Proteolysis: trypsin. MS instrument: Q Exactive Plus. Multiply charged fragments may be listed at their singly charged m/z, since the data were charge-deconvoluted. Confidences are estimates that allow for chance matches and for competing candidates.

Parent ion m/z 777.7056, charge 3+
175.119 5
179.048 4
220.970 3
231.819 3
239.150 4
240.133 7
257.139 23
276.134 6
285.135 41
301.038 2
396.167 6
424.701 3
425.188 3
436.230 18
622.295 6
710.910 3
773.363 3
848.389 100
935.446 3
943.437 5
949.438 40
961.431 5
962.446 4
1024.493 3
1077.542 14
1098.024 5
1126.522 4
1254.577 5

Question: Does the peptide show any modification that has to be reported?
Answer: None to report.

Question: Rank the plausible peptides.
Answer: HFEYTLSTFQKTPEADNFR
Estimated confidence: 99%

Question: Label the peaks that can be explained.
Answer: 175.12: y1; 257.14: a2; 276.13: y4^2; 285.14: b2; 396.17: b3-H2O; 424.70: y7^2; 436.23: y3; 622.30: y5; 773.36: b6-H2O; 848.39: y7; 949.44: y8; 961.43: b8-H2O; 1077.54: y9; 1126.52: b9; 1254.58: b10

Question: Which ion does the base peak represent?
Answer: What appears at m/z 848.389 is y7, namely the last 7 residues (PEADNFR), charge 1+.

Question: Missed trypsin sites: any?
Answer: 1, on the C-terminal side of K11.

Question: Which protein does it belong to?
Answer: Uncharacterized protein (NVIE_028410, A0A060HPP9), residues 49 to 67.

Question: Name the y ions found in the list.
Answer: y1, y3, y4, y5, y7, y8 and y9.